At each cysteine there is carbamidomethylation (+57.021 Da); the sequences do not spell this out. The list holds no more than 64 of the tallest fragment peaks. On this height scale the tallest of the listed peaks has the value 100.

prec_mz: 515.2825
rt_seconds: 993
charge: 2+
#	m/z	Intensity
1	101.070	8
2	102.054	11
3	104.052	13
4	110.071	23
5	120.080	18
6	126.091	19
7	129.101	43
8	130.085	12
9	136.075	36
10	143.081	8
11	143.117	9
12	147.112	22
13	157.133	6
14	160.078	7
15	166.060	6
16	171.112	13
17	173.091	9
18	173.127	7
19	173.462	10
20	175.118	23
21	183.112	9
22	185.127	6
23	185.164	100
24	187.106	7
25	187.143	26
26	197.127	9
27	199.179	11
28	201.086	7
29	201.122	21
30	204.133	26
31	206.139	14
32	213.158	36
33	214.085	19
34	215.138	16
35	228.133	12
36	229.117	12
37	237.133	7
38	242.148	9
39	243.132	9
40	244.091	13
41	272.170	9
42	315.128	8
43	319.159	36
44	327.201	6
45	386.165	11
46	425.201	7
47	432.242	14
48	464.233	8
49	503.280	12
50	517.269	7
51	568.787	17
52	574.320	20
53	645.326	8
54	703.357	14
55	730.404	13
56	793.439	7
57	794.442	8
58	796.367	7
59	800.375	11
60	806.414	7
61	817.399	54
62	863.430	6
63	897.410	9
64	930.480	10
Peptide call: VLNEAAIN[Deamidated]GK (0.99)
Modifications: deamidation on N8 | Explained intensity: 46% | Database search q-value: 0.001 | Measured neutral mass: 1028.550 Da
Peak identities:
102.054  imm(E)
129.101  y1-H2O
130.085  y1-NH3
147.112  y1
185.164  a2
187.106  y2-NH3
204.133  y2
213.158  b2
315.128  internal NEA
319.159  y3
327.201  b3
386.165  internal NEAA
432.242  y4
503.280  y5
574.320  y6
703.357  y7
800.375  y8-NH3
817.399  y8
930.480  y9

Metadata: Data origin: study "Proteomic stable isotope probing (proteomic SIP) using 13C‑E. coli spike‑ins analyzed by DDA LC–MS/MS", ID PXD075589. The proteins had been digested by trypsin. MS2 spectra: HCD, acquired on Orbitrap Fusion.